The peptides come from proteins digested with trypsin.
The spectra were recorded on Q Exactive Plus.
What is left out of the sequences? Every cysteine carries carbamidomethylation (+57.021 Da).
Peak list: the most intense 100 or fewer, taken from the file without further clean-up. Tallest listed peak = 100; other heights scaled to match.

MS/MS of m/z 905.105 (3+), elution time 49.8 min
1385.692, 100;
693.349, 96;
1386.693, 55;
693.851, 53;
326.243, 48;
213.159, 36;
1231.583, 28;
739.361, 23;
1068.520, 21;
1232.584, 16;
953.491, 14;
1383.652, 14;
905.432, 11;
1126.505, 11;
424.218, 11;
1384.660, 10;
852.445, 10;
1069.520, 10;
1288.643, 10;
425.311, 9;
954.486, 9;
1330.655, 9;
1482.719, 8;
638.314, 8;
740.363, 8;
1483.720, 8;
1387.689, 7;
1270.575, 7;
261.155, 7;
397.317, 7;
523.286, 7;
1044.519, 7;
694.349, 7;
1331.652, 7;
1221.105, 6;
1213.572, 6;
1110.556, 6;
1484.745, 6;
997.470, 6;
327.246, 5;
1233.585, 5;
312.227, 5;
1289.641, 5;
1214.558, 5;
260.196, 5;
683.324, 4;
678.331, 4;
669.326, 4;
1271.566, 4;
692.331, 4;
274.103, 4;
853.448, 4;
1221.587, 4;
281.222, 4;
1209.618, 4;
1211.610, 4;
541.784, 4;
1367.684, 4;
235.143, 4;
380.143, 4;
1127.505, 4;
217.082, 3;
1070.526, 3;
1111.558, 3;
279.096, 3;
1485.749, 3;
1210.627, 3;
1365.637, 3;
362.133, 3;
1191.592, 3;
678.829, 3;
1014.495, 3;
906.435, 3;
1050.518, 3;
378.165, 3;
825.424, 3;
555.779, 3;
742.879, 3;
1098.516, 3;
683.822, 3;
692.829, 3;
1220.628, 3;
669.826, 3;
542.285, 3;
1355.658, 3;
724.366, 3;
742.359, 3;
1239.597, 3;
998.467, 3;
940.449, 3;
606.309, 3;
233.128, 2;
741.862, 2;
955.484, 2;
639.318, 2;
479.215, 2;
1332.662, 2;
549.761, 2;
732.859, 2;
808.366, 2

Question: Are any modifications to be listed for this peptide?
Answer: None.

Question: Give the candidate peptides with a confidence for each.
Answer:
- GDTPYGGVHLTDGIVYDTLTDVYNK	almost certain

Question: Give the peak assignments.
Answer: y10 1231.583 | y6 739.361 | y9 1068.520 | y10 isotope 1232.584 | y8 953.491 | b14 1383.652 | y3 424.218 | b14 isotope 1384.660 | y7 852.445 | y9 isotope 1069.520 | y11 1330.655 | b15 1482.719 | y5 638.314 | y6 isotope 740.363 | b15 isotope 1483.720 | b13 1270.575 | y2 261.155 | y4 523.286 | y11 isotope 1331.652 | y10-H2O 1213.572 | b10 997.470 | y10 2nd isotope 1233.585 | y10-NH3 1214.558 | b14-H2O 2+ 683.324 | b14 2+ 692.331 | b3 274.103 | y7 isotope 853.448 | y22-H2O 2+ 1211.610 | internal-YDT 380.143 | a11 1070.526 | b14-H2O 1365.637 | internal-YDT-H2O 362.133 | y9-H2O 1050.518 | internal-VYD 378.165 | b11 1098.516 | b14-H2O 2+ isotope 683.822 | b14 2+ isotope 692.829 | a14 1355.658 | b15 2+ isotope 742.359 | b10 isotope 998.467 | b15 2+ 741.862 | y5 isotope 639.318 | internal-VYDT 479.215 | y11 2nd isotope 1332.662 | b11 2+ 549.761 | b15-H2O 2+ 732.859
Another precursor seems to contribute: IVIVPPFPESVAEGDLK/2 at m/z 905.50, with b2 213.159 | y2 260.196 | b3 326.243 | b4 425.311 | y10 1044.519 | y11 1191.592 | y12 1288.643 | y13 1385.692